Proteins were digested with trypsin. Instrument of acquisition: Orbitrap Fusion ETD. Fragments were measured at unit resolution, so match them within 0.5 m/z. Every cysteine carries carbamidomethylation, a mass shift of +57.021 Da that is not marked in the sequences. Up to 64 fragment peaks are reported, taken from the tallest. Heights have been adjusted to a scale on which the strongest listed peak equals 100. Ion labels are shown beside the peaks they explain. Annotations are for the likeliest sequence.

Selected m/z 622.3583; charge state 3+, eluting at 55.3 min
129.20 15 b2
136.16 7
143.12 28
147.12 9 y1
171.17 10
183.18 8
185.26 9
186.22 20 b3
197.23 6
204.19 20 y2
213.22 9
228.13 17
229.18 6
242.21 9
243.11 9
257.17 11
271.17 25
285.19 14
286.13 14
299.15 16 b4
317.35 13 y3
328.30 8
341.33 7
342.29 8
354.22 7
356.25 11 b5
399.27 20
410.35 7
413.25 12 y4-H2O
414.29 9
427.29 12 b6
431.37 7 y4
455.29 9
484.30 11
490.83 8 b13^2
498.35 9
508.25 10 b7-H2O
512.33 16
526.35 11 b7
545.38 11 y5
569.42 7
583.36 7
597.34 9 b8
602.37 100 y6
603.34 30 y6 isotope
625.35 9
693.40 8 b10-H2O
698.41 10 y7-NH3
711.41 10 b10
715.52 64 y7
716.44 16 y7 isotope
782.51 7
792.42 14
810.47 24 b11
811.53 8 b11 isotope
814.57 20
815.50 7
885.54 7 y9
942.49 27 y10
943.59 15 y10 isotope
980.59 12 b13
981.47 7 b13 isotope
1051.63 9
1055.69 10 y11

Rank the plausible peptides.
  GAGIGAVAGGVIGGILGNNLGK | 0.99

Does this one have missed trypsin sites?
No.

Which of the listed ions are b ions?
b2, b3, b4, b5, b6, b7, b8, b10, b11 and b13.

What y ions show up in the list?
y1, y2, y3, y4, y5, y6, y7, y9, y10 and y11.

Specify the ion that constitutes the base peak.
Identity of m/z 602.37: y6 - the last 6 residues (GNNLGK), charge 1+.